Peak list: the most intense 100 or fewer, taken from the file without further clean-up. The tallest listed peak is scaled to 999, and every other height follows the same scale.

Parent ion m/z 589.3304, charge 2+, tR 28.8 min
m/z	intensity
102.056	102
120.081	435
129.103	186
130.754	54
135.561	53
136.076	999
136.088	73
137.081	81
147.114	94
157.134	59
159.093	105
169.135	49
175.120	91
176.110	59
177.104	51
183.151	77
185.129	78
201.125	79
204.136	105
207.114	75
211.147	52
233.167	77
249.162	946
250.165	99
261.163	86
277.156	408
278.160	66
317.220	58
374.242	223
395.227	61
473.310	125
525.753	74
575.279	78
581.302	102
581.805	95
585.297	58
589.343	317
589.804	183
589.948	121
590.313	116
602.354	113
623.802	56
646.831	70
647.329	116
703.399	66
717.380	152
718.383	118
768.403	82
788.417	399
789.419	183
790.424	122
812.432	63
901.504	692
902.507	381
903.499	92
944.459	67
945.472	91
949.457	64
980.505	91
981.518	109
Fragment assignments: y1 +K at 147.114; y2 +G at 204.136; y3 +L at 317.220; y4 +G at 374.242; y5 +V at 473.310; y6 +E at 602.354; y7 +D at 717.380; y8 +A at 788.417; y9 +L at 901.504; b2 +YL at 277.156; y1-H2O at 129.103; a2 at 249.162; int. LA-CO at 157.134; int. LA at 185.129; imm. E at 102.056; imm. Y at 136.076; imm. Y M+1 at 137.081; a2 M+1 at 250.165; b2 M+1 at 278.160; y7 M+1 at 718.383; y8 M+1 at 789.419; y8 M+2 at 790.424; y9 M+1 at 902.507
Interpretation: YLLADEVGLGK
Confidence: secure, 99%
Next best: nothing close
PTMs: none | Formula: C54H88N12O17 | Calculated mass: 1176.6390 Da | Precursor error: +6.1 ppm | Backbone bonds with an ion: 9 of 10 | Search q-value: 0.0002 | Protein: Helicase (C3Y92_05985, A0A4P6HIZ8) | Precursor neutral mass: 1176.646 Da

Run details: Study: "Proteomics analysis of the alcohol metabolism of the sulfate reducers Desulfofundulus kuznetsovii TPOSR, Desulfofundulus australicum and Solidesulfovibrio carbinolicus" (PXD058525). Experimental condition: material: cells; genotype: wild type; treatment: electron donor: ethanol; dose: 20 mM; medium: sulfate basal medium with cobalt and vitamin B12; time: mid-exponential phase. Protease used: trypsin. How were the spectra acquired? On Orbitrap Exploris 480, using HCD.